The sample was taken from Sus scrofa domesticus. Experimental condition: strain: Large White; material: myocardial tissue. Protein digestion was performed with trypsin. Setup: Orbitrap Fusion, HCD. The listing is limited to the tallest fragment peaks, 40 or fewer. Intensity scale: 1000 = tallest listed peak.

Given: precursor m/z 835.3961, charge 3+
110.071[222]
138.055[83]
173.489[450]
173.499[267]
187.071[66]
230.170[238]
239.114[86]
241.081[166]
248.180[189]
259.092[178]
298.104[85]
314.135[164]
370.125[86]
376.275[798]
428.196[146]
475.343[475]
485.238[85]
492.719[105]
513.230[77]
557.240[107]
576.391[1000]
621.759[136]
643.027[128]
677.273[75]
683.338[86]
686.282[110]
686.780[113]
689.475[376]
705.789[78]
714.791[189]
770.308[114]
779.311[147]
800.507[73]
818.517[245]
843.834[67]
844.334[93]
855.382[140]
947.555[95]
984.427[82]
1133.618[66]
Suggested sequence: HTHHGLGDEEEEGEEEITVK[TMT6plex]
Certainty: firm
Error: -0.0 ppm
Backbone bonds with an ion: 15 of 19
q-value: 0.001
Precursor neutral mass: 2503.166 Da
Peak annotations:
376.275  y1
475.343  y2
576.391  y3
689.475  y4
818.517  y5
947.555  y6
1133.618  y8
239.114  b2
513.230  b4
683.338  b6
855.382  b8
428.196  b8^2+
984.427  b9
492.719  b9^2+
557.240  b10^2+
621.759  b11^2+
686.282  b12^2+
714.791  b13^2+
779.311  b14^2+
843.834  b15^2+
800.507  y5-H2O
677.273  b12-H2O^2+
705.789  b13-H2O^2+
770.308  b14-H2O^2+
485.238  a4
187.071  int. EG
241.081  int. EE-H2O
259.092  int. EE
110.071  immonium H
230.170  whole tag
686.780  b12^2+ iso1
844.334  b15^2+ iso1